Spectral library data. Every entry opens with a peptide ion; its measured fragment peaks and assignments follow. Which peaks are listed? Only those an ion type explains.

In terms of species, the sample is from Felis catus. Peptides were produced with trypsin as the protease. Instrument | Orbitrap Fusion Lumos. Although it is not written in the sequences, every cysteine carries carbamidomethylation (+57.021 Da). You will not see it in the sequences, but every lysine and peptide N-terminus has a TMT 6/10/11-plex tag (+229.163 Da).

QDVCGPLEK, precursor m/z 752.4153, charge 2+
moz: 230.17; height: 85.1; assignment: tag ion,
moz: 330.23; height: 10.1; assignment: a(1),
moz: 358.23; height: 27.2; assignment: b(1),
moz: 376.27; height: 56.2; assignment: y(1),
moz: 473.25; height: 100.0; assignment: b(2),
moz: 505.32; height: 22.0; assignment: y(2),
moz: 544.33; height: 7.2; assignment: a(3),
moz: 572.32; height: 28.9; assignment: b(3),
moz: 704.36; height: 6.9; assignment: a(4),
moz: 715.45; height: 29.0; assignment: y(4),
moz: 732.35; height: 35.1; assignment: b(4),
moz: 743.90; height: 25.3; assignment: prec-NH3^2,
moz: 772.47; height: 41.8; assignment: y(5),
moz: 789.37; height: 17.5; assignment: b(5),
moz: 932.50; height: 48.4; assignment: y(6),
moz: 999.51; height: 10.2; assignment: b(7),
moz: 1031.57; height: 43.9; assignment: y(7),
moz: 1100.55; height: 12.6; assignment: a(8),
moz: 1128.56; height: 17.5; assignment: b(8),
moz: 1146.59; height: 33.2; assignment: y(8)
Posterior probability: 99%